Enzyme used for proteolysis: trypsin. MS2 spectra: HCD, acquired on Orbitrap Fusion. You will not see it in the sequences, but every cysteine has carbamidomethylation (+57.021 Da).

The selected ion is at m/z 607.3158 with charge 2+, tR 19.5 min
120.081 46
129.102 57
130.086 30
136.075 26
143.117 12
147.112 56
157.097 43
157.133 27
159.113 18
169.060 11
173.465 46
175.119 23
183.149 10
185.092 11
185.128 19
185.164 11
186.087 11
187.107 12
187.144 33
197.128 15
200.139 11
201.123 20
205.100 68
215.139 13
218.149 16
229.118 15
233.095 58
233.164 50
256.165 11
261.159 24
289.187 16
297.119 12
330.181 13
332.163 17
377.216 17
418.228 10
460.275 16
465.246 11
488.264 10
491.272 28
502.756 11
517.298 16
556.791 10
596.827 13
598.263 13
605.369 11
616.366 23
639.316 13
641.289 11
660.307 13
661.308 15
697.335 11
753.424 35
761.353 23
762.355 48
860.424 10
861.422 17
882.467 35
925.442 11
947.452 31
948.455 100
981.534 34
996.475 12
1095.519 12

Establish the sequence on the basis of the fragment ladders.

For precursor m/z 607.3158 and charge 2+: neutral mass 1212.617 Da.

y series, read from the C-terminus, beginning at water plus a proton (19.018):
y1 147.112: +128.094 = K
y2 218.149: +71.037 = A
y3 289.187: +71.038 = A
y4 418.228: +129.041 = E
y5 517.298: +99.070 = V
y6 616.366: +99.068 = V
y7 753.424: +137.058 = H
y8 882.467: +129.043 = E
y9 981.534: +99.067 = V
Interval from the last y ion to the full peptide (MH+): 232.09 = perhaps M + T (order unknown)

b series, N-terminal residue first, counted from a proton (1.007):
b2 233.095: +232.088 = perhaps M + T (order unknown)
b3 332.163: +99.068 = V
b5 598.263: +266.100 = perhaps E + H (order unknown)
b6 697.335: +99.072 = V
b8 925.442: +228.107 = perhaps D + L/I, or E + V, or M + P (order unknown)
b9 996.475: +71.033 = A
The gap from the last b ion to the whole peptide (MH+, less water) is 199.14, which corresponds to perhaps A + K (order unknown)

The steps fix <gap 232.088>VEHVVEAAK, where a mass stands for residues that they leave open.

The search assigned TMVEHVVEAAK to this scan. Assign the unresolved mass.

232.088 Da is TM, whose residues add up to 232.088.
Whole peptide: calculated 1212.617 Da, measured 1212.617.

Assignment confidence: 0.99
Peak annotations:
ion	m/z
y1	147.112
y2	218.149
y3	289.187
y4	418.228
y5	517.298
y6	616.366
y7	753.424
y7++	377.216
y8	882.467
y9	981.534
y9++	491.272
y10++	556.791
b2	233.095
b3	332.163
b5	598.263
b6	697.335
b8	925.442
b9	996.475
y1-H2O	129.102
y1-NH3	130.086
y2-H2O	200.139
y2-NH3	201.123
a2	205.100
int VEHV	465.246